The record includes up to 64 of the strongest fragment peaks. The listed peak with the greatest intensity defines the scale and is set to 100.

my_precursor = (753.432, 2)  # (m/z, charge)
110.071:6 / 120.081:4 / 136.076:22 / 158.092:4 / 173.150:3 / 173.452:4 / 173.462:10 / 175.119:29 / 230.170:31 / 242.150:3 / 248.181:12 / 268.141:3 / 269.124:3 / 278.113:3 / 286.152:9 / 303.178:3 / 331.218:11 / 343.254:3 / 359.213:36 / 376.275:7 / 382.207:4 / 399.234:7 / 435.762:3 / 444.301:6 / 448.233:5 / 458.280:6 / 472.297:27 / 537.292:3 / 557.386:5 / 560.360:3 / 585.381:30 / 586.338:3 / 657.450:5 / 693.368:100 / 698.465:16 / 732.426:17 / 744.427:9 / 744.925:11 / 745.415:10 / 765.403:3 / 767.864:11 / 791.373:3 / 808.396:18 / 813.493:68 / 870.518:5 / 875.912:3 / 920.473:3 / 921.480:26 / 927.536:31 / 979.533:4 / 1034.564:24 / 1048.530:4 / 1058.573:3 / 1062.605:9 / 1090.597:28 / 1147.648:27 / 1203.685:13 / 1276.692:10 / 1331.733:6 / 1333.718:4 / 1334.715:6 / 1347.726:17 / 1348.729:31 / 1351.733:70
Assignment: (tmt)-ELLLDGGYLQR
Probability correct: 0.99
Close rivals: none in contention
Molecular formula: C65[13C]4H113N16[15N]O20
Bonds covered: 10 of 10
Precursor neutral mass: 1504.849 Da
Order taken from the database: none
Fragment matches: 693.368 y6 | 813.493 b5 | 359.213 b1 | 927.536 b7 | 230.170 tag ion | 585.381 b3 | 175.119 y1 | 1090.597 b8 | 1147.648 y10 | 472.297 b2 | 921.480 y8 | 1034.564 y9 | 136.076 imm. Y | 808.396 y7 | 698.465 b4 | 1203.685 b9 | 331.218 a1 | 744.925 parent-H2O^2 M+1 | 286.152 y2-NH3 | 744.427 parent-H2O^2 | 1062.605 a8 | 399.234 y3-NH3 | 444.301 a2 | 1331.733 b10 | 870.518 b6 | 557.386 a3 | 158.092 y1-NH3 | 278.113 internal GGY | 303.178 y2 | 791.373 y7-NH3 | 242.150 internal LQ

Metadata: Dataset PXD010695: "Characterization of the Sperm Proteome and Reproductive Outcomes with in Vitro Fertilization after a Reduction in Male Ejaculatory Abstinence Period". In terms of species, the sample is from Homo sapiens. Digestion: trypsin. Spectra were recorded on Orbitrap Fusion using HCD fragmentation.